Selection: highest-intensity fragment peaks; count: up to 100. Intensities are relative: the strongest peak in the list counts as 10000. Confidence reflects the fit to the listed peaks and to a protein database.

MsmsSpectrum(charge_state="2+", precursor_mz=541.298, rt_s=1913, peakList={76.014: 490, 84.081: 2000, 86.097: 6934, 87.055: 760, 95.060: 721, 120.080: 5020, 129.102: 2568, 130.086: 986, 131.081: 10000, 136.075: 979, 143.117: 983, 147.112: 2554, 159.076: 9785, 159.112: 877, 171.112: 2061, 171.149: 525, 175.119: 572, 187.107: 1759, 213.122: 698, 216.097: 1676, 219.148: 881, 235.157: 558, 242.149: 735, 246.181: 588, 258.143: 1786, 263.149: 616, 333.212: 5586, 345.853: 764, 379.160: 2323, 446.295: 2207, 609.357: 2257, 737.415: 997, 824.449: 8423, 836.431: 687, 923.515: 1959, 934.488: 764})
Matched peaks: y1 +K 147.112 | y2 +V 246.181 | y3 +S 333.212 | y4 +I 446.295 | y5 +Y 609.357 | y6 +Q 737.415 | y7 +S 824.449 | y8 +V 923.515 | b2 +SA 159.076 | b3 +V 258.143 | y1-H2O 129.102 | y1-NH3 130.086 | a2 131.081 | int(AV-CO) 143.117 | int(VS-CO) 159.112 | int(AV) 171.112 | int(VS) 187.107 | int(SQ) 216.097 | int(SQY) 379.160 | K-NH3 immonium 84.081 | L/I immonium 86.097 | Y immonium 136.075
Match: SAVSQYISVK
Estimated probability: 99%
Runners-up: -
Modified residues: none | Monoisotopic mass: 1080.5815 Da | Explained intensity: 83% | Cleavages seen: 8 of 9 | From protein: Translation machinery-associated protein 64 (TMA64, Q04600) | Stretches of unproven order: S1-A2

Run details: The sample was prepared from Saccharomyces cerevisiae. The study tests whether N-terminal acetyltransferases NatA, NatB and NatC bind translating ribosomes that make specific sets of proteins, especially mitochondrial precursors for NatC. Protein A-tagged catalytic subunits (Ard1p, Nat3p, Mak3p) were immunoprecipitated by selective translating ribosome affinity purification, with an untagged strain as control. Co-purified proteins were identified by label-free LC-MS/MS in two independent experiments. Sample details: strain: BY4741; material: cells; genotype: ARD1-protein A tagged; treatment: bait Ard1p (NatA); extract: IgG affinity purification of translating ribosomes (sel-TRAP). For digestion, trypsin was used. Instrument and fragmentation method: Q Exactive, HCD.